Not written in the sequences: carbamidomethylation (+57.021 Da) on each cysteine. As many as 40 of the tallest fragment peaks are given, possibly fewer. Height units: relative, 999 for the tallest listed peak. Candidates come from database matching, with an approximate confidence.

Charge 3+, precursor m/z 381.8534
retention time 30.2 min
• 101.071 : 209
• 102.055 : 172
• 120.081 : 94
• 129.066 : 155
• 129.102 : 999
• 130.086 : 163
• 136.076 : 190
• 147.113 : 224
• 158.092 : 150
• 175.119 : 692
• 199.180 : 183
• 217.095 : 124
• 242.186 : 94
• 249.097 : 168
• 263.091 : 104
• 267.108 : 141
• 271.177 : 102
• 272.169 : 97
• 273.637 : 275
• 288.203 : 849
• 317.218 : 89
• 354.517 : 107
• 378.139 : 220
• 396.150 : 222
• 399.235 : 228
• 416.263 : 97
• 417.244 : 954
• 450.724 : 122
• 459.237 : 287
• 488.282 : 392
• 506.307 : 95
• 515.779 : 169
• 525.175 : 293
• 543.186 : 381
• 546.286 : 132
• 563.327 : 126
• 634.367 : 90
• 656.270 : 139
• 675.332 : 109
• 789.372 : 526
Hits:
* EHEM[+15.9949]LAEIR, probability 99%
Monoisotopic mass: 1142.5390 Da
Share of listed intensity explained: 52%
Bonds covered: 7 of 8
Order not fixed by the main ion series: E1-H2
Assigned peaks: a1 (102.055), y1-17 (158.092), y1 (175.119), b2-18 (249.097), b4-18^2+ (263.091), b2 (267.108), y2-17 (271.177), y2 (288.203), b3-18 (378.139), b3 (396.150), y3-18 (399.235), y3 (417.244), y4 (488.282), b4-18 (525.175), b4 (543.186), b5 (656.270)

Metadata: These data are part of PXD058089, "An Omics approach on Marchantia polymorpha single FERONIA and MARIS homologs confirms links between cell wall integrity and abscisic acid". Species: Marchantia polymorpha. Recorded for this sample: run type: fraction series; material: thallus with rhizoids; pooled conditions: Tak-1, Tak-2, Mpfer-1, Mpmri-1; extract: strong cation exchange fractionation; fraction: SCX fraction 8. The digestion used trypsin. Fragmentation by HCD; spectra measured on Q Exactive Plus.